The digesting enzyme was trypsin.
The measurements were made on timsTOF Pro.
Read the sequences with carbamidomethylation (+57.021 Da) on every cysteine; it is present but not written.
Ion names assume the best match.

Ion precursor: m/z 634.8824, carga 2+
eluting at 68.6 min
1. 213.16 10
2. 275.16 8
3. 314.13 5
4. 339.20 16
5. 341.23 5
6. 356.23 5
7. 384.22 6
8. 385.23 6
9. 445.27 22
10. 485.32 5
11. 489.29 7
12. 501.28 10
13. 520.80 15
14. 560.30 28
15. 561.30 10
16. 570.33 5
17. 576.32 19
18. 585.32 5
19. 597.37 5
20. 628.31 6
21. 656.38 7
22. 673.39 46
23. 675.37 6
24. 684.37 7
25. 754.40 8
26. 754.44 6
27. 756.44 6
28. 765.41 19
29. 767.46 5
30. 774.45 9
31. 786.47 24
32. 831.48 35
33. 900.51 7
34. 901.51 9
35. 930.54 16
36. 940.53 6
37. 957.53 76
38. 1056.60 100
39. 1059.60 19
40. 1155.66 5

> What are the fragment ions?
445.27 is y4, 560.30 is y5 +D, 673.39 is y6 +I, 786.47 is y7 +L, 900.51 is y8 +N, 957.53 is y9 +G, 1056.60 is y10 +V, 1155.66 is y11 +V, 213.16 is b2 +IV, 385.23 is y7-NH3^2, 384.22 is int(VGNL)

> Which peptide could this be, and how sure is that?
#1 IVVGNLIDGLQK - very high